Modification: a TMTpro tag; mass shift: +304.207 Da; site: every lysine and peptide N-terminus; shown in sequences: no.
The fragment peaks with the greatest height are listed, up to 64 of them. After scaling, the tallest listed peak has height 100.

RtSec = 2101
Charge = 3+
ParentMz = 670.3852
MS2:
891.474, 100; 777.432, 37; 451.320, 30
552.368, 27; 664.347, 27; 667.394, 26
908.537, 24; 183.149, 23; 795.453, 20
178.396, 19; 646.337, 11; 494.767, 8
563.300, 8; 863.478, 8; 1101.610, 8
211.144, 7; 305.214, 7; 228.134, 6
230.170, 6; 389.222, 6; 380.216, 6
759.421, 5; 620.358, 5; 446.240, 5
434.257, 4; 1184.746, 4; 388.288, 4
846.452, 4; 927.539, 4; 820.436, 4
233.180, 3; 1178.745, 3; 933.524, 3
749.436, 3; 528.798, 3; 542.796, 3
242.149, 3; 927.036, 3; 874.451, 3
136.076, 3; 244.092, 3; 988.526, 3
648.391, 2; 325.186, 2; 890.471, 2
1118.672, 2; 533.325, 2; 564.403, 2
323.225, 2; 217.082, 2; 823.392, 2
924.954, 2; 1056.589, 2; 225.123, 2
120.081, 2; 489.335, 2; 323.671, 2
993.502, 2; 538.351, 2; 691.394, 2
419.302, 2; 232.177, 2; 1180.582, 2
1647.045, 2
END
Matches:
1. EETLNPIIQDTK (0.99)
Modifications: only the fixed ones | Chemical formula: C76[13C]14H151N17[15N]4O29 | Precursor error: +0.0 ppm | Intensity explained: 76% | Bonds covered: 11 of 11 | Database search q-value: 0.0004 | Protein: Inorganic pyrophosphatase (IPP1, P00817) | Measured neutral mass: 2008.134 Da | Order not shown by the fragments: none
Ions assigned: int(PI-CO) 183.149, int(PI) 211.144, int(DT) 217.082, int(LN) 228.134, int(IQ) 242.149, int(QD) 244.092, tag ion 305.214, int(LNP) 325.186, y4-H2O 2+ 389.222, b1 434.257, y1 451.320, y2 552.368, b2 563.300, b3-H2O 646.337, b3 664.347, y3 667.394, a4 749.436, b4-H2O 759.421, b4 777.432, y4 795.453, a5 863.478, b5-NH3 874.451, b5 891.474, y5 908.537, b6 988.526, b7 1101.610, y7 1118.672

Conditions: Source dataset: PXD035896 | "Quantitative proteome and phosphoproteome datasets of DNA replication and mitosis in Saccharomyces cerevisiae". The sample derives from Saccharomyces cerevisiae. Experimental condition: strain: W303; material: cells; genotype: wild type; medium: YEPD (yeast extract, peptone, glucose); method: TMT isobaric labelling. Protease used: trypsin. Fragmentation type: HCD.